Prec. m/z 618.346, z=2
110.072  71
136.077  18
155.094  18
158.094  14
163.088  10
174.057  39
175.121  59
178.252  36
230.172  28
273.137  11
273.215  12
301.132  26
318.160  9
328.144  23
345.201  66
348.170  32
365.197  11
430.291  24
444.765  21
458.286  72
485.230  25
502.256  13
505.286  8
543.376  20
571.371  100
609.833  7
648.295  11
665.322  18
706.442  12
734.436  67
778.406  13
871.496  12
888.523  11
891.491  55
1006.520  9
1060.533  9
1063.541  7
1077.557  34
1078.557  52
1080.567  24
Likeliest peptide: (tmt)-DLIYHW(kyn)R
Conf.: good
Calculated mass: 1234.6661 Da; Intensity explained: 73%; Bonds covered: 6 of 6; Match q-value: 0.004; Source protein: Type III pantothenate kinase (coaX, B8FZE5)
Ions assigned: imm(H) at 110.072, imm(Y) at 136.077, y1-NH3 at 158.094, y1 at 175.121, intact tag at 230.172, YH-CO internal at 273.137, YH internal at 301.132, HW(kyn) internal at 328.144, b1 at 345.201, y2-NH3 at 348.170, y2 at 365.197, a2 at 430.291, b2 at 458.286, y3-NH3 at 485.230, y3 at 502.256, a3 at 543.376, b3 at 571.371, precursor-NH3(2+) at 609.833, y4-NH3 at 648.295, y4 at 665.322, a4 at 706.442, b4 at 734.436, y5 at 778.406, b5 at 871.496, y6 at 891.491

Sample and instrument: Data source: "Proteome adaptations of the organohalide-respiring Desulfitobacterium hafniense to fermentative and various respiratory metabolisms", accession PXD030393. The biological source of the sample is Desulfitobacterium hafniense DCB-2. Conditions of this sample: strain: DCB-2; material: cells; extract: OFF-Gel peptide fraction; fraction: 10. The enzyme used for digestion was trypsin. Peptides were fragmented with HCD and the spectra were recorded on Orbitrap Fusion Lumos.